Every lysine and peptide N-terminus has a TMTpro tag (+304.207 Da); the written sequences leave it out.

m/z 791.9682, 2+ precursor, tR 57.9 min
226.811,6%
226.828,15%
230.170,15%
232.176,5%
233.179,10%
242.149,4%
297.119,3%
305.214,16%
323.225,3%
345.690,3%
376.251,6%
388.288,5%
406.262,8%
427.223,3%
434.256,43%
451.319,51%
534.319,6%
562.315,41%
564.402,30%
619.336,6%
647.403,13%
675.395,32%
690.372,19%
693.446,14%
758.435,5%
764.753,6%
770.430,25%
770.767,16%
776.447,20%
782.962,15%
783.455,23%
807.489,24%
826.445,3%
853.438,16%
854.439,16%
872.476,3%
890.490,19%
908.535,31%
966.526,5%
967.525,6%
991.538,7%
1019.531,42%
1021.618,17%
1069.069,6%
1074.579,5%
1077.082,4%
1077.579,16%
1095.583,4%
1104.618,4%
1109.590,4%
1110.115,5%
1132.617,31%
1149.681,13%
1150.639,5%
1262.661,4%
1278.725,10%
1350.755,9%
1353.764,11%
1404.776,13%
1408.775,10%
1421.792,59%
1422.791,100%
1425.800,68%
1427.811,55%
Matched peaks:
m/z 242.149: internal-QL
m/z 305.214: whole tag
m/z 406.262: a1
m/z 434.256: b1
m/z 451.319: y1
m/z 534.319: a2
m/z 562.315: b2
m/z 564.402: y2
m/z 647.403: a3
m/z 675.395: b3
m/z 693.446: y3
m/z 758.435: b4-H2O
m/z 776.447: b4
m/z 782.962: parent-H2O++
m/z 783.455: parent-NH3++
m/z 807.489: y4
m/z 872.476: b5-H2O
m/z 890.490: b5
m/z 908.535: y5
m/z 991.538: a6
m/z 1019.531: b6
m/z 1021.618: y6
m/z 1104.618: a7
m/z 1132.617: b7
m/z 1149.681: y7
Call: EQLTNELK 99%
Chemical formula: C57[13C]14H121N13[15N]4O22
Theoretical neutral mass: 1581.9223 Da
Explained intensity: 47%
Bonds covered: 7 of 7
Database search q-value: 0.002
Organism: Bdellovibrio bacteriovorus
Measured neutral mass: 1581.922 Da
Residues whose order the peaks leave open: none

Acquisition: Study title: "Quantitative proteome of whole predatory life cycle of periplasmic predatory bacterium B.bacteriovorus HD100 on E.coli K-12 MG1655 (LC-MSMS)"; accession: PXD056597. Sample: Bdellovibrio bacteriovorus HD100. The protein sample was treated with trypsin for digestion. Tandem mass spectra were obtained on Orbitrap Fusion Lumos.